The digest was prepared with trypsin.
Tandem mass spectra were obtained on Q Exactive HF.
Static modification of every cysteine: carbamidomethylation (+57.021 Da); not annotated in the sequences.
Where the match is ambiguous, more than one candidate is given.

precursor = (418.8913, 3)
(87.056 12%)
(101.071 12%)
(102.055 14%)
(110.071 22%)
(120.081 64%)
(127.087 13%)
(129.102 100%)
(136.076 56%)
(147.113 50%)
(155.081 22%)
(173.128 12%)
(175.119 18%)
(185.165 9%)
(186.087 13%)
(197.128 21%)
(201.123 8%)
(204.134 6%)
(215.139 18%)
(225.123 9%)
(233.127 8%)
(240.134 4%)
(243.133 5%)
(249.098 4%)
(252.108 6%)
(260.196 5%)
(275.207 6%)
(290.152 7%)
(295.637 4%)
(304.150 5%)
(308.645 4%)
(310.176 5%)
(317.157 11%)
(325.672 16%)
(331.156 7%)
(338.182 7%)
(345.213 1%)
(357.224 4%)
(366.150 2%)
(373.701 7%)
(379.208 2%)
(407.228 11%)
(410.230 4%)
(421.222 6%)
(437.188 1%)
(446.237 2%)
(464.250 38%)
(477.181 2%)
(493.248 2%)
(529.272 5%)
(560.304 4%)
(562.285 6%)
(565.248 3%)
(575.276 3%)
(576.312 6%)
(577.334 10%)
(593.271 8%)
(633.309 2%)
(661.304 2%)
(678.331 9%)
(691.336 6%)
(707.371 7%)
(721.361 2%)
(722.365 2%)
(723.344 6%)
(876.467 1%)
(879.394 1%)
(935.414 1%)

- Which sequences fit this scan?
  IQHNNAIGPYK
Reliability: secure, 99%

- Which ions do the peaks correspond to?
  147.113 y1
310.176 y2
407.228 y3
464.250 y4
577.334 y5
379.208 b3
493.248 b4
304.150 b5^2+
678.331 b6
129.102 y1-H2O
446.237 y4-H2O
560.304 y5-NH3
225.123 b2-NH3
295.637 b5-NH3^2+
661.304 b6-NH3
331.156 b6-NH3^2+
366.150 internal HNN
437.188 internal HNNA
87.056 imm N
101.071 imm Q
110.071 imm H
136.076 imm Y

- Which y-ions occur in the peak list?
  y1, y2, y3, y4 and y5.

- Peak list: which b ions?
  b3, b4, b5 and b6.

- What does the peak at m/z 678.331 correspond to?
  m/z 678.331, ion b6, the first 6 residues (IQHNNA), charge 1+.